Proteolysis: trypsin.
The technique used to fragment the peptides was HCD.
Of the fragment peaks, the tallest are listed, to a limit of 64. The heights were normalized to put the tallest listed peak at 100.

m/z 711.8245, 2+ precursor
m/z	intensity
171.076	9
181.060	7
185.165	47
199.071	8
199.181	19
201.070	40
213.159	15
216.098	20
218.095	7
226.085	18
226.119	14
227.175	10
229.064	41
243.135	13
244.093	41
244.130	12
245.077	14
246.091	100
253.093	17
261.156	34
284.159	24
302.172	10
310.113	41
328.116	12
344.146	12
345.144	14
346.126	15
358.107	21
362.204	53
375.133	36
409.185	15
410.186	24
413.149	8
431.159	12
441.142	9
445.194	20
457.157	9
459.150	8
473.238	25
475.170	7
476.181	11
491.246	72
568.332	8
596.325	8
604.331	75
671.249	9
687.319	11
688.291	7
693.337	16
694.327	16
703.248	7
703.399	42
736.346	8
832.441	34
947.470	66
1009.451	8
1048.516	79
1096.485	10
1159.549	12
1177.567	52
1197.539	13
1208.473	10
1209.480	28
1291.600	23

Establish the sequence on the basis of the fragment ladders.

The precursor at m/z 711.8245 with charge 2+ has a neutral mass of 1421.634 Da.

y fragments, read from the C-terminus, starting with one water and one proton (19.018):
y2 261.156: +242.138 = a gap that fits E + L/I, or K + N (order open)
y3 362.204: +101.048 = T
y4 491.246: +129.042 = E
y5 604.331: +113.085 = L/I
y6 703.399: +99.068 = V
y7 832.441: +129.042 = E
y8 947.470: +115.029 = D
y9 1048.516: +101.046 = T
y10 1177.567: +129.051 = E
y11 1291.600: +114.033 = N
The gap from the last y ion to the whole peptide (MH+) is 131.04, which corresponds to M

b series, N-terminal end first, starting from the mass of a proton (1.007):
b2 246.091: +245.084 = a gap that fits M + N (order open)
b3 375.133: +129.042 = E
b4 476.181: +101.048 = T

Reading, N- to C-terminus: MNETDEVLET(242.138 Da) (unresolved stretches are given as masses). L = Leu or Ile.

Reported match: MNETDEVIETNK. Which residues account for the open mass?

242.138 = NK (calculated 242.138)
Total: 1421.634 Da calculated, 1421.634 Da from the precursor.

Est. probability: 0.99
Peaks accounted for:
y2+ 261.16
y3+ 362.20
y4+ 491.25
y5+ 604.33
y6+ 703.40
y7+ 832.44
y8+ 947.47
y9+ 1048.52
y10+ 1177.57
y11+ 1291.60
b2+ 246.09
b3+ 375.13
b4+ 476.18
y2-NH3+ 244.13
y4-H2O+ 473.24
y10-H2O+ 1159.55
b2-NH3+ 229.06
b3-NH3+ 358.11
b4-NH3+ 459.15
a2+ 218.10
internal VI-CO 185.17
internal VI 213.16
internal TN 216.10
internal NE-H2O 226.09
internal IE 243.14
internal NE 244.09
internal DE 245.08
internal ETD-H2O 328.12
internal DEV 344.15
internal NET 345.14
internal ETD 346.13
internal TDEV 445.19
internal ETDE 475.17